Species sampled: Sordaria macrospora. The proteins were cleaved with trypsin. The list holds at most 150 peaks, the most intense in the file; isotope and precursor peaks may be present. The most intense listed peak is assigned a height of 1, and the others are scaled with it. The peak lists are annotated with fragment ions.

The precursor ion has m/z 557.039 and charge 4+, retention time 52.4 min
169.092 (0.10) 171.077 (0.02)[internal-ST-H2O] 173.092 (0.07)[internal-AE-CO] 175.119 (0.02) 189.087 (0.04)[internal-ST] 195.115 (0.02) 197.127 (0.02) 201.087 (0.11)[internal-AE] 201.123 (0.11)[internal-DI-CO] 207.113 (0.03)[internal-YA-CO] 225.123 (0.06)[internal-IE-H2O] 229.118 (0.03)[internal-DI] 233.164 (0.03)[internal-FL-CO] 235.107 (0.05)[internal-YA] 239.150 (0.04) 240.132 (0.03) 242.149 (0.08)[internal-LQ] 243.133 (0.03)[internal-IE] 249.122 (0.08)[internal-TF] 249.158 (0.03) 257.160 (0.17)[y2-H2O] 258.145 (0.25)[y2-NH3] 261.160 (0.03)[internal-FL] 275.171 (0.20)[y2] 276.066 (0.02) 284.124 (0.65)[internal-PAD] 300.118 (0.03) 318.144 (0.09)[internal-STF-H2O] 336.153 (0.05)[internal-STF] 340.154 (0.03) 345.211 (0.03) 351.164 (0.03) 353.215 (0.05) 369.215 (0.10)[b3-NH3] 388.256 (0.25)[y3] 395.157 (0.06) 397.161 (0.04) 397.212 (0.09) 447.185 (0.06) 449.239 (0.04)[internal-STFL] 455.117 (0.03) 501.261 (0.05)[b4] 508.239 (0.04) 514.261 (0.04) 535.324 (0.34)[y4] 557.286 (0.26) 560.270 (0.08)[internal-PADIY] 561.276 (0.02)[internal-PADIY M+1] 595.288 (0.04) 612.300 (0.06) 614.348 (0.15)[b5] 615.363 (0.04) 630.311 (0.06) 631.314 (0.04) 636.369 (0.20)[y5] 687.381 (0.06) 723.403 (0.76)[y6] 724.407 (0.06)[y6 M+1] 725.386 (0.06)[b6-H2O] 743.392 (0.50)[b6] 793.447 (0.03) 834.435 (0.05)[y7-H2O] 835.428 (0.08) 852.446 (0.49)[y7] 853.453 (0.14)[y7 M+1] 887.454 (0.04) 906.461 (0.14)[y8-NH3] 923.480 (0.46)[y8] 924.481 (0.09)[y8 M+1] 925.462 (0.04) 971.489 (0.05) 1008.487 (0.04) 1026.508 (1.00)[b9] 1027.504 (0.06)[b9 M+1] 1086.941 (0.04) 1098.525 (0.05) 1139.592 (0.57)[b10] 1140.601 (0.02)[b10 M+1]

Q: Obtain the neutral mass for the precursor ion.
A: 2224.127 Da, i.e. (m/z − 1.00728) × 4.

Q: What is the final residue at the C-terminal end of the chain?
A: Lysine (K)

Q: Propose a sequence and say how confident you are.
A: {"KKEDIEPADIYAESTFLQK": "very strong, 99%"}

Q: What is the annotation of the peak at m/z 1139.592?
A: m/z 1139.592 is labelled b10, which refers to the first 10 residues (KKEDIEPADI), charge 1+.

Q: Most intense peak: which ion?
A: The ion b9 accounts for m/z 1026.508: the first 9 residues (KKEDIEPAD), charge 1+.